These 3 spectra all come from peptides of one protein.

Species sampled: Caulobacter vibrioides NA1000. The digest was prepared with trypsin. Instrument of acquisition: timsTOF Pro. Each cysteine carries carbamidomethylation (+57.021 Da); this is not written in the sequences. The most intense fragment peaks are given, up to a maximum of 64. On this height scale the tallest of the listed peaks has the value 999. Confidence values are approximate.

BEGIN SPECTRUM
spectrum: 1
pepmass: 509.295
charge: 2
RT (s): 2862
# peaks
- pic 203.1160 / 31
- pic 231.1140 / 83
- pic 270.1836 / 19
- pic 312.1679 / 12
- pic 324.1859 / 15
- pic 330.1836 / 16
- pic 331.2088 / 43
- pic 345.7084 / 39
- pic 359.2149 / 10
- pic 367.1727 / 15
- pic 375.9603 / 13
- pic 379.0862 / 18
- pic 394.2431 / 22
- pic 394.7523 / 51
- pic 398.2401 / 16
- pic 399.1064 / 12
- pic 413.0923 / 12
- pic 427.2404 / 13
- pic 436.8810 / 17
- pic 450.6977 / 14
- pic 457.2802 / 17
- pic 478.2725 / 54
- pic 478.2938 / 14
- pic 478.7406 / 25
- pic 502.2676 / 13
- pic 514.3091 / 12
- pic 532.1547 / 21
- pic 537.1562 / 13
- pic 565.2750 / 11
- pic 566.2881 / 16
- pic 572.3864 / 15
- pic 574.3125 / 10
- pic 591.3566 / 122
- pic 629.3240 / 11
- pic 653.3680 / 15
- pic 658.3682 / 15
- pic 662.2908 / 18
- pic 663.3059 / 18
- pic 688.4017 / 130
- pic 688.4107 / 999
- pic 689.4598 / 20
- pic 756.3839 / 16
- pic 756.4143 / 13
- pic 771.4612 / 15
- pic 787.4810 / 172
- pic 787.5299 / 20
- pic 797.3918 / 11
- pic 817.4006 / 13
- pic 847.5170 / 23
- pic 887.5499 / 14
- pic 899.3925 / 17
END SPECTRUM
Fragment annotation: y(6) at 688.4107, y(7) at 787.4810, y(5) at 591.3566, b(2) at 231.1140, y(4) at 478.2725, y(3) at 331.2088, y(7)++ at 394.2431, VPLF internal at 457.2802, b(3) at 330.1836, b(4) at 427.2404, b(3)-H2O at 312.1679
Putative peptide: MVVPLFVGR
Match probability: 0.98

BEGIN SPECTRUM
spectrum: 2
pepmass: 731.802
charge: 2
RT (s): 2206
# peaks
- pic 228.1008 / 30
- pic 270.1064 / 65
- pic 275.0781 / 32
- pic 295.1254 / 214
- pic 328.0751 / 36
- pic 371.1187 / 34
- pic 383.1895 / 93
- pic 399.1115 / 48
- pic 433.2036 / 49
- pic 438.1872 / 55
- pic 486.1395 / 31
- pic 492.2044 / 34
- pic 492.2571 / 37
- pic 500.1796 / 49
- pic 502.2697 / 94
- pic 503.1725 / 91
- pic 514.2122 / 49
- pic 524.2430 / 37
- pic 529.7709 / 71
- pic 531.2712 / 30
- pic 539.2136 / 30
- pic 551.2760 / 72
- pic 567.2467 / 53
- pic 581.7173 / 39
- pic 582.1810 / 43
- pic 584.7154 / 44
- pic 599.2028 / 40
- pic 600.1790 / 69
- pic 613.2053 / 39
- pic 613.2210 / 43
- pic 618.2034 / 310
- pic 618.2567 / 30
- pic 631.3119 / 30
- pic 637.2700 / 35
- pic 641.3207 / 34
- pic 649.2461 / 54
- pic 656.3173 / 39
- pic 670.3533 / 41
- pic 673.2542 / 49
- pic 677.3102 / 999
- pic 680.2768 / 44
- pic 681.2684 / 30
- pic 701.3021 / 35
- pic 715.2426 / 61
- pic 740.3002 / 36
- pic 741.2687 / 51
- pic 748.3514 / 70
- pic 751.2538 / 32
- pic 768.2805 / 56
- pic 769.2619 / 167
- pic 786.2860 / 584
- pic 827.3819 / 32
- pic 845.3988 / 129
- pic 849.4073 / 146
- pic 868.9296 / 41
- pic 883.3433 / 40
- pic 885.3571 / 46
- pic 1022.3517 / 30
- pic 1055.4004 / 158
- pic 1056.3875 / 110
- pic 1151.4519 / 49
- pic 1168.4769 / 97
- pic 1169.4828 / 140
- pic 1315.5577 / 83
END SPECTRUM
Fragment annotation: y(6) at 677.3102, b(8) at 786.2860, b(6) at 618.2034, y(2) at 295.1254, b(8)-NH3 at 769.2619, b(11) at 1055.4004, y(8) at 845.3988, b(12) at 1168.4769, PGDI internal at 383.1895, b(5) at 503.1725, b(13) at 1315.5577, y(7) at 748.3514, b(6)-H2O at 600.1790, PGD internal at 270.1064, b(7) at 715.2426, b(8)-H2O at 768.2805, b(12)-NH3 at 1151.4519, b(9) at 883.3433, b(4)-NH3 at 371.1187, y(8)-H2O at 827.3819, b(5)-NH3 at 486.1395
Putative peptide: NSADDDPAPGDIFE
Match probability: 0.99

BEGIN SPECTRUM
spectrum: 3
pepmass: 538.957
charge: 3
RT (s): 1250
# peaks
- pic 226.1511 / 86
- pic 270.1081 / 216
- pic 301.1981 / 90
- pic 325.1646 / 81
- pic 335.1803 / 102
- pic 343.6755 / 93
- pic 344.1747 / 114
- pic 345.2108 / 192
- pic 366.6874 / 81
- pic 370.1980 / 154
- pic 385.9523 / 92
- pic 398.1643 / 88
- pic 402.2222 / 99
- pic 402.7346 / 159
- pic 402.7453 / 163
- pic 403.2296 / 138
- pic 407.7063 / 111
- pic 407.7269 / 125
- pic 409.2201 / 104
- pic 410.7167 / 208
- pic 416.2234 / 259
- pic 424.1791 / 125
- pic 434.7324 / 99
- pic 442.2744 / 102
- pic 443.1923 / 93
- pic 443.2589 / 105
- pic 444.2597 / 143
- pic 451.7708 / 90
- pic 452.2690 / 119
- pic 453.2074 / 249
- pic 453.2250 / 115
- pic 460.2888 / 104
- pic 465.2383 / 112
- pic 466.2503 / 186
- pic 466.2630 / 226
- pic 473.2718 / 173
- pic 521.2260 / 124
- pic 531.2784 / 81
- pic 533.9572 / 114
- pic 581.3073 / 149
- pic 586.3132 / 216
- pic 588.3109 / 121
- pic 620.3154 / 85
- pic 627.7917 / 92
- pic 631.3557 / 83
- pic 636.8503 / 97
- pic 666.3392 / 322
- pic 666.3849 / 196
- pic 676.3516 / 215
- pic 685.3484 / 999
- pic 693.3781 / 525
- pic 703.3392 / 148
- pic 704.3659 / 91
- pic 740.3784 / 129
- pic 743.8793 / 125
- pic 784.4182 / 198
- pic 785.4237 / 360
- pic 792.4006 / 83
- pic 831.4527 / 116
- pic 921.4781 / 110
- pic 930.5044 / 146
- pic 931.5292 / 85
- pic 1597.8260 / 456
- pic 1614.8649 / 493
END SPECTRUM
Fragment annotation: y(7) at 685.3484, parent at 1614.8649, b(7)++ at 416.2234, TDVH internal at 453.2074, PDG internal at 270.1081, y(11)++ at 586.3132, y(8) at 784.4182, y(3) at 345.2108, y(5) at 473.2718, b(5) at 581.3073, b(8) at 930.5044, y(14)++ at 743.8793, b(7) at 831.4527, b(7)-NH3++ at 407.7063, y(9) at 921.4781
Putative peptide: KTDVHIHVPDGATPK
Match probability: 0.99

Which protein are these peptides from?
Lon protease (lon, B8GX12).

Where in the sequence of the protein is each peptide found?
MVVPLFVGR (21-29), NSADDDPAPGDIFE (53-66), KTDVHIHVPDGATPK (656-670).

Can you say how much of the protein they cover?
That is 38 of 799 residues, so 5%.